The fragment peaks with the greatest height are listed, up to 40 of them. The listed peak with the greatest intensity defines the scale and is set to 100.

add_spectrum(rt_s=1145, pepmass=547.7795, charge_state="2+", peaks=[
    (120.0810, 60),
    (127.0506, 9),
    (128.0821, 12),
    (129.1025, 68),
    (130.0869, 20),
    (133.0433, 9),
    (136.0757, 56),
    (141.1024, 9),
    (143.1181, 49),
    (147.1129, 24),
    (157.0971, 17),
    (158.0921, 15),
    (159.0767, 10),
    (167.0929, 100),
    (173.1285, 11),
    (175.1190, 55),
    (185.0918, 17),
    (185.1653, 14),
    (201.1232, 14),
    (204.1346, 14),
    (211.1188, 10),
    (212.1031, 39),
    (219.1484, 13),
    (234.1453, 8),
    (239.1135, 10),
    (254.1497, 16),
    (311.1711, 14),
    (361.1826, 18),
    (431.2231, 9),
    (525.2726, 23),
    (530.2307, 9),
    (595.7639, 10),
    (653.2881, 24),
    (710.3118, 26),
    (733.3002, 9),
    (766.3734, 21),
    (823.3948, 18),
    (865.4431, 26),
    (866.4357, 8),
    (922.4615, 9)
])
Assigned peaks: {"175.1190": "y1", "361.1826": "y3", "653.2881": "y5", "766.3734": "y6", "865.4431": "y7", "158.0921": "y1-NH3", "212.1031": "b2-H2O", "311.1711": "b3-H2O", "136.0757": "imm Y"}
Possible identities: {"(+57.02)-ATVIYEGER": "70%"}

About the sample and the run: Proteins were proteolysed with trypsin. The spectra come from Q Exactive HF, and fragmentation was by HCD.